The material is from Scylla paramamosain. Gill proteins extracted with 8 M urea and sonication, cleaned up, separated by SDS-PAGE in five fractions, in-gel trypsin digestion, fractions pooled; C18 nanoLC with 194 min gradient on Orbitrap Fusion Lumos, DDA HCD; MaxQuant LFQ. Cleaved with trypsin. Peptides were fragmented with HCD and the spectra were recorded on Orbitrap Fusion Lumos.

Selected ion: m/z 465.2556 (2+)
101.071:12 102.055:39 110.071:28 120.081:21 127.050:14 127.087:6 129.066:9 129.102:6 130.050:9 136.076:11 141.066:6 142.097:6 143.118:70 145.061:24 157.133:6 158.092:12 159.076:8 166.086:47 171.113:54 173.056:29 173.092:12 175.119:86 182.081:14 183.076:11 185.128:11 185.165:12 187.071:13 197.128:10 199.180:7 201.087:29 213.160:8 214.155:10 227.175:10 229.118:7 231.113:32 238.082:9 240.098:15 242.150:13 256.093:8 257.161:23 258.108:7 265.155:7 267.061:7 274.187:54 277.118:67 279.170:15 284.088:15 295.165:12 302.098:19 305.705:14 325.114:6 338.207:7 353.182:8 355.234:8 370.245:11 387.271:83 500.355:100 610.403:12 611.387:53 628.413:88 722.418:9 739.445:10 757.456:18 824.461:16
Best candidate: N(+0.98)GEQLLVR [98%]
Calculated mass: 928.4978 Da; Mass error: -1.2 ppm; Explained intensity: 56%; Backbone bonds with an ion: 6 of 7; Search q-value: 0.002; Protein match: EGF-like domain-containing protein (O3P69_018879, A0AAW0SV96); Neutral mass: 928.497 Da
Peak labels: 175.12 y1; 274.19 y2; 387.27 y3; 500.36 y4; 628.41 y5; 757.46 y6; 173.06 b2; 302.10 b3; 158.09 y1-17; 257.16 y2-17; 370.25 y3-17; 611.39 y5-17; 739.45 y6-18; 284.09 b3-18; 145.06 a2; 159.08 int(GE-28); 185.17 int(LV-28); 187.07 int(GE); 199.18 int(LL-28); 213.16 int(LV); 214.16 int(QL-28); 227.18 int(LL); 240.10 int(EQ-18); 242.15 int(QL); 258.11 int(EQ); 355.23 int(QLL); 101.07 immonium Q; 102.06 immonium E